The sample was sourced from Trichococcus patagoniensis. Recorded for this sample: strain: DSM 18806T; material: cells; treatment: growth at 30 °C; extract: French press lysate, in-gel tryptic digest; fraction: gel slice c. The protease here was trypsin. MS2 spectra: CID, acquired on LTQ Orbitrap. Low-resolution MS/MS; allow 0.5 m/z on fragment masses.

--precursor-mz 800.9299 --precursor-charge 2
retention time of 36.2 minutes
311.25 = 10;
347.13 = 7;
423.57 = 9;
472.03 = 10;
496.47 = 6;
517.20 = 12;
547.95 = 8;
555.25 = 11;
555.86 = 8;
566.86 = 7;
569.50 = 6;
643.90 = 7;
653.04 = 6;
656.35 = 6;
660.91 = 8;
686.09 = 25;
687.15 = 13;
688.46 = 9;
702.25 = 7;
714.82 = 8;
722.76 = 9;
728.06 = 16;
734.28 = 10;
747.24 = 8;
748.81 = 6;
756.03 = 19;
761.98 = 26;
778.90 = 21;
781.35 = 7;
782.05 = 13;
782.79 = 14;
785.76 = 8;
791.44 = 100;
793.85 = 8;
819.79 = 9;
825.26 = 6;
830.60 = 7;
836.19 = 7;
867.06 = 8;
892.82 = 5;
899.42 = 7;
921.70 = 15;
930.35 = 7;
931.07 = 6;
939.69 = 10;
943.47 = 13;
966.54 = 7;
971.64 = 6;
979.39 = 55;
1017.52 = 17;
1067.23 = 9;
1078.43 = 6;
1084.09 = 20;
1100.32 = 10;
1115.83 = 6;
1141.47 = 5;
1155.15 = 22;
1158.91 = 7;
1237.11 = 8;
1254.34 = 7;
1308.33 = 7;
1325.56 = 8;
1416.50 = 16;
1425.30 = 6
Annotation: y3 347.13, y9^2 472.03, y5 517.20, prec-H2O^2 791.44, b8-NH3 825.26, y9 943.47, b10-NH3 1067.23, b11 1155.15, b12 1254.34, b13-NH3 1308.33, b13 1325.56, y13 1416.50
Interpretation: ALTNEEIAEIAVATR (firm)
Chemical formula: C68H117N19O25
Calculated mass: 1599.8468 Da
Error: -1.0 ppm
Explained intensity: 28%
Cleavages seen: 6 of 14
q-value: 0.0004
Protein match: Histidinol phosphate aminotransferase (C8U37_12040, A0A2T5ID98)
Residues: 13-27
Taxon: Trichococcus patagoniensis
Order not shown by the fragments: A1-L2, T3-E6, I7-I10, T14-R15